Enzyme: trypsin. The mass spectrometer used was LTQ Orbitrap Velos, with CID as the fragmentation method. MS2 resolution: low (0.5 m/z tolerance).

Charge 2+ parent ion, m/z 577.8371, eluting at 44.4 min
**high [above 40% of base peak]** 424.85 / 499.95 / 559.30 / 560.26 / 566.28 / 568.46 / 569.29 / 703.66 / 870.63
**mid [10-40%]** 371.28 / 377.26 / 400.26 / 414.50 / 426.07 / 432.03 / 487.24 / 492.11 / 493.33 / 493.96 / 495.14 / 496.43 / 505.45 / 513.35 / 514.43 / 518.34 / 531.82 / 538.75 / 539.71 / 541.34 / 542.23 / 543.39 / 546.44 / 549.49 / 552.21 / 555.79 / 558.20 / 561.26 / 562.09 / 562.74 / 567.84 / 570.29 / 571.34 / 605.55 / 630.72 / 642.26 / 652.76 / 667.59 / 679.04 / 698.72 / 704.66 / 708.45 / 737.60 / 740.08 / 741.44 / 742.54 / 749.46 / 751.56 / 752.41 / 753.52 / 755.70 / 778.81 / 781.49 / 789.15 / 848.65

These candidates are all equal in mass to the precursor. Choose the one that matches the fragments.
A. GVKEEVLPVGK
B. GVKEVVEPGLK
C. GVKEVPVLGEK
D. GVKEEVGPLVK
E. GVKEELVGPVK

Candidate A, GVKEEVLPVGK.

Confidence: very strong
Peak assignments: 400.26 y4, 499.95 y9++, 513.35 y5, 543.39 b5, 642.26 b6, 741.44 y7, 742.54 y7 M+1, 870.63 y8